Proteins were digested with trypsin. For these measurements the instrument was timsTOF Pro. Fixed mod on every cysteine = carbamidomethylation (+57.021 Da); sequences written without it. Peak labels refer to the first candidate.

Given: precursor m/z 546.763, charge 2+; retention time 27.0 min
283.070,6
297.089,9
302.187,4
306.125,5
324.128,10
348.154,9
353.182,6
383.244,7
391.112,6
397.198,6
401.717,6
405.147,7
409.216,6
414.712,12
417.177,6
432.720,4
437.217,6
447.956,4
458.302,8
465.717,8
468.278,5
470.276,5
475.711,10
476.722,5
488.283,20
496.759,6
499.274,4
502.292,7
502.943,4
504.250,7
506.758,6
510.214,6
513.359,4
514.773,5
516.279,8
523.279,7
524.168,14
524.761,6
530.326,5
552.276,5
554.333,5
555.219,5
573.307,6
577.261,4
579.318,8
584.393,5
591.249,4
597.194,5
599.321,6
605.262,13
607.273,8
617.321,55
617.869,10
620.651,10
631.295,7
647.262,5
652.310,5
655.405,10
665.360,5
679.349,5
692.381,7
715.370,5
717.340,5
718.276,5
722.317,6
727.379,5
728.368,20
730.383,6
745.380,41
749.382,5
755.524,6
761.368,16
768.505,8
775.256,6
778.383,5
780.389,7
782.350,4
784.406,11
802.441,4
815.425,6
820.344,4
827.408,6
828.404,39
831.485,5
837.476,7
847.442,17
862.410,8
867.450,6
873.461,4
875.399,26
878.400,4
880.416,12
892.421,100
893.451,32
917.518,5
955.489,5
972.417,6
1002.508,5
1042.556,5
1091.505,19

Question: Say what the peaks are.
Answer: 488.283 (y4) | 617.321 (y5) | 745.380 (y6) | 892.421 (y7) | 348.154 (b3) | 605.262 (b5) | 470.276 (y4-H2O) | 599.321 (y5-H2O) | 727.379 (y6-H2O) | 728.368 (y6-NH3) | 875.399 (y7-NH3) | 577.261 (a5) | 514.773 (precursor-CH4SO 2+)

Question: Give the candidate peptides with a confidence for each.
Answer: SLM(+15.99)QELAER (confidence 95%)

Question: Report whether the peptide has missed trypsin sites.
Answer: Count: 0.

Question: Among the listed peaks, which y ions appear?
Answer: y4, y5, y6 and y7.